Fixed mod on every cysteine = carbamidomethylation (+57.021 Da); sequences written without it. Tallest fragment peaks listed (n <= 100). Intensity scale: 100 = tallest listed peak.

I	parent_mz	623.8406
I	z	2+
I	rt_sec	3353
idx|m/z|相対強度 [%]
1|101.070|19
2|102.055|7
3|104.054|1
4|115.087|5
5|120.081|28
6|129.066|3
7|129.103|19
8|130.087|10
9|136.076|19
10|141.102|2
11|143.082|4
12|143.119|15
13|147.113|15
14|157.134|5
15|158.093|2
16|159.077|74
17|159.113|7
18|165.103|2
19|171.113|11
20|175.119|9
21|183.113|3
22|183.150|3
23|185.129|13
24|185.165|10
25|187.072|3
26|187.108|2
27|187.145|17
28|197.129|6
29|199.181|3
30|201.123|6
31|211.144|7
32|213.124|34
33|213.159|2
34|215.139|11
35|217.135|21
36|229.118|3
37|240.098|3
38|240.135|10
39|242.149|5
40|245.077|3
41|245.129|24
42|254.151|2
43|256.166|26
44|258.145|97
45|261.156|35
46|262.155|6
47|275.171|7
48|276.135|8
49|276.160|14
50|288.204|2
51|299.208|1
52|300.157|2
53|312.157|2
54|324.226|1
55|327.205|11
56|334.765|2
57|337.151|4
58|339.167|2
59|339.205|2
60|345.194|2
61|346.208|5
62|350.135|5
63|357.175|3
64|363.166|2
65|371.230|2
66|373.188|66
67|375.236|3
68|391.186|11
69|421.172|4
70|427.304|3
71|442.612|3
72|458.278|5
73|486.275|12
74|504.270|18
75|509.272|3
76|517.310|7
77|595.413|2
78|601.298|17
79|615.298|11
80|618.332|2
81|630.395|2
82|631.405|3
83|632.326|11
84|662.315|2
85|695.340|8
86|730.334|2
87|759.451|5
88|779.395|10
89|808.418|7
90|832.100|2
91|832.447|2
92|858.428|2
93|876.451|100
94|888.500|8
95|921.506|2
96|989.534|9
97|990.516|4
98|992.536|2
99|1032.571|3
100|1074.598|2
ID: SAVLPFQIDEK
ID confidence: very high
Modifications: none
Calculated monoisotopic mass: 1245.6605 Da
Precursor error: +4.9 ppm
Share of listed intensity explained: 64%
Bond coverage: 8 of 10
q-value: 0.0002
Precursor neutral mass: 1245.667 Da
Ion assignments: 147.11 [y1] | 391.19 [y3] | 504.27 [y4] | 632.33 [y5] | 779.40 [y6] | 876.45 [y7] | 989.53 [y8] | 159.08 [b2] | 258.15 [b3] | 371.23 [b4] | 129.10 [y1-18] | 130.09 [y1-17] | 615.30 [y5-17] | 240.14 [b3-18] | 143.12 [internal AV-28] | 171.11 [internal AV] | 183.15 [internal LP-28] | 185.17 [internal VL-28] | 201.12 [internal ID-28] | 211.14 [internal LP] | 213.16 [internal VL] | 217.14 [internal PF-28] | 229.12 [internal ID] | 242.15 [internal QI] | 245.08 [internal DE] | 245.13 [internal PF] | 276.14 [internal FQ] | 357.18 [internal QID] | 373.19 [internal PFQ] | 486.28 [internal LPFQ] | 601.30 [internal PFQID] | 101.07 [Q immonium] | 102.06 [E immonium] | 120.08 [F immonium]

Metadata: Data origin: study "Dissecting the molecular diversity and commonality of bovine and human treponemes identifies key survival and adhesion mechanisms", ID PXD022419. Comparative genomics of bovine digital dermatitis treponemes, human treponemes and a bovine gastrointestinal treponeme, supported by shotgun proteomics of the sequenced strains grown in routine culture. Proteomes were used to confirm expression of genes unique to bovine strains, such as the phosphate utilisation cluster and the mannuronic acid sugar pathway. Sample conditions: organism: Treponema sp. T19; material: cell pellet. Digest: trypsin. Instrument: Q Exactive.